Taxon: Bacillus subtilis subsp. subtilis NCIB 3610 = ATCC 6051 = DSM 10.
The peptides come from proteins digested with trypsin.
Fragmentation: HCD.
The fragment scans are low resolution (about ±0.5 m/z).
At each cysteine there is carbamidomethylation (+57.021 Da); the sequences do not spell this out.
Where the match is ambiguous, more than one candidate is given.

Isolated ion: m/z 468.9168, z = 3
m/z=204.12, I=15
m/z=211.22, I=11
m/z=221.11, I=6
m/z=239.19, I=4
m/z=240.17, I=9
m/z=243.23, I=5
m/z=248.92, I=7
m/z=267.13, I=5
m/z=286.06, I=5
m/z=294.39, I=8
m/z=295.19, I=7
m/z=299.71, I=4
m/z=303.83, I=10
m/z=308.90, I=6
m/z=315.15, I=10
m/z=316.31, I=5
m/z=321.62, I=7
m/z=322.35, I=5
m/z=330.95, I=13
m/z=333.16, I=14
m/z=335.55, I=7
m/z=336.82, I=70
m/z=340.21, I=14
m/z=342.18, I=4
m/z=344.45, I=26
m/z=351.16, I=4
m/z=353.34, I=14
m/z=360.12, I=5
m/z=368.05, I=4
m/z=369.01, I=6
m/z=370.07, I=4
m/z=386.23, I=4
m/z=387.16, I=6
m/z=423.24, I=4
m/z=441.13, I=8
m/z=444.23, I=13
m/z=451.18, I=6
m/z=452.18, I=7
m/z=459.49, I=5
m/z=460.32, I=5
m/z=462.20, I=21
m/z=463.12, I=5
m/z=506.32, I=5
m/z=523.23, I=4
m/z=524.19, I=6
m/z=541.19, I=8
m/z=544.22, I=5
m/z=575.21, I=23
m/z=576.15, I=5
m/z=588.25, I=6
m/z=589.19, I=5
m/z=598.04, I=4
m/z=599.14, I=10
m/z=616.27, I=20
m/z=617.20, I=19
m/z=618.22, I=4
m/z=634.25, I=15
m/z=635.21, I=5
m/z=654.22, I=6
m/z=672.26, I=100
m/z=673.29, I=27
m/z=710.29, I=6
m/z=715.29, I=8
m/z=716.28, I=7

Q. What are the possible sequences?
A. QKETFVPLEEGK [99%]

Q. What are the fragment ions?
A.
y2+: 204.12
b2-NH3+: 240.17
y3-H2O+: 315.15
y3+: 333.16
y6++: 336.82
y4+: 462.20
y4+ iso1: 463.12
y5+ or y10++: 575.21
b5-H2O+: 616.27
b5+: 634.25
b5+ iso1: 635.21
y6+: 672.26
y6+ iso1: 673.29

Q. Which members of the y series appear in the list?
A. y2, y3, y4 and y6.

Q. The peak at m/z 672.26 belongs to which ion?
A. The ion y6+ accounts for m/z 672.26: the last 6 residues (PLEEGK), charge 1+.

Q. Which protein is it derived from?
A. Cysteine--tRNA ligase (cysS, Q06752), residues 12 to 23.

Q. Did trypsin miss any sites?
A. 1 found, after K2.